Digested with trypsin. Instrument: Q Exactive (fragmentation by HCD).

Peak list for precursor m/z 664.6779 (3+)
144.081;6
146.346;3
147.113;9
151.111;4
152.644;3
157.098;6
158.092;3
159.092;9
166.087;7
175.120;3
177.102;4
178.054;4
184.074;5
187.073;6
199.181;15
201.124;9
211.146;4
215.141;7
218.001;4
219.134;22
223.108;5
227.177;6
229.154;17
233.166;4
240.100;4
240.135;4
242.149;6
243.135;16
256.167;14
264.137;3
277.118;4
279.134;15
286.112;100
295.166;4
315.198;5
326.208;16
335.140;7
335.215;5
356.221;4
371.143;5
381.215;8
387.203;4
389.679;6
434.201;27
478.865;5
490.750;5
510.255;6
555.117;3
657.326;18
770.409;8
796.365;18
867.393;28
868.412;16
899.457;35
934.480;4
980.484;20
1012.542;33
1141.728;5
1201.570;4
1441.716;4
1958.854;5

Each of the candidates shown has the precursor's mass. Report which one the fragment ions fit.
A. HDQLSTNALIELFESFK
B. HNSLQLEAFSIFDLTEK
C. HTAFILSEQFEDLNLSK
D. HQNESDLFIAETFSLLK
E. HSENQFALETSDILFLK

Candidate A. b and y ions matched: 12 for A, 1 for B, 3 for C, 1 for D and 1 for E.

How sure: confident
Peak assignments: [(147.113, "y1+"), (356.221, "int. LIE"), (381.215, "y3+"), (389.679, "b7-H2O++"), (434.201, "b8++"), (490.750, "b9++"), (510.255, "y4+"), (657.326, "y5+"), (770.409, "y6+"), (796.365, "b7+"), (867.393, "b8+"), (899.457, "y7+"), (980.484, "b9+"), (1012.542, "y8+")]